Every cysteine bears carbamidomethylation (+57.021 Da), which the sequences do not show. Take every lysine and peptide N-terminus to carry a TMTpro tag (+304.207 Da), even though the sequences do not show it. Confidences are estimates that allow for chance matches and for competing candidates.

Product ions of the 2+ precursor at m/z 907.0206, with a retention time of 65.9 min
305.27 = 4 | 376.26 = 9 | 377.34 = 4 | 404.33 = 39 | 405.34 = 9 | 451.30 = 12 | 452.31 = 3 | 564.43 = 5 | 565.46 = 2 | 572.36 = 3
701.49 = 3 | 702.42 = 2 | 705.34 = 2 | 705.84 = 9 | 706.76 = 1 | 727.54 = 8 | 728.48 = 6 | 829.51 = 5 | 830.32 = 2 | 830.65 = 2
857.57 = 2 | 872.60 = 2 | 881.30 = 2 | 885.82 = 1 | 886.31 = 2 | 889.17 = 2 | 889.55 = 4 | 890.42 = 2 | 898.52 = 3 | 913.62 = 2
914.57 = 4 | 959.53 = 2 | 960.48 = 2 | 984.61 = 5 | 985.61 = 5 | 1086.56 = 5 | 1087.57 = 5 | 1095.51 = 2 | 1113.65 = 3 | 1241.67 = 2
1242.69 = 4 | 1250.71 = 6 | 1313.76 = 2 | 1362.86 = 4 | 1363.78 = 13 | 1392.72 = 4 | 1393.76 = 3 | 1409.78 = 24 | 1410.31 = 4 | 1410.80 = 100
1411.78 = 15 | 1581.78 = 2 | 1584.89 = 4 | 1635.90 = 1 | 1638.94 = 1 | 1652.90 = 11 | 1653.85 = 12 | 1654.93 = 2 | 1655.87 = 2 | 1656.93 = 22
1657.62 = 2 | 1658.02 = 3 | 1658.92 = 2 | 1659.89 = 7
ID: VPAEQAGEYIK (0.99)
Molecular formula: C70[13C]14H135N15[15N]4O24
Calculated monoisotopic mass: 1812.0278 Da
Mass error: -0.7 ppm
Bond coverage: 8 of 10
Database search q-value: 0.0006
Species: Streptomyces formicae
Measured neutral mass: 1812.027 Da
Order taken from the database: P2-A3, G7-E8
Peak assignments: a1 (376.26); b1 (404.33); b1 M+1 (405.34); y1 (451.30); y1 M+1 (452.31); y2 (564.43); y2 M+1 (565.46); b3 (572.36); b4 (701.49); y10(2+) (705.84); y3 (727.54); b5 (829.51); b5 M+1 (830.32); a6 (872.60); y5 (913.62); y6 (984.61); b8 (1086.56); b10 (1362.86); y10-NH3 (1392.72); y10-NH3 M+1 (1393.76); y10 (1409.78)

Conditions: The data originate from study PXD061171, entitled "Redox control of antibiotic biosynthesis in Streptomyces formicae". The biological material was derived from Streptomyces formicae. Conditions of this sample: material: whole-cell biomass; medium: SFM agar; time: 5 days growth. Protease: trypsin. The spectra come from Orbitrap Eclipse, and fragmentation was by CID. Fragment masses are of low resolution, good to about 0.5 m/z.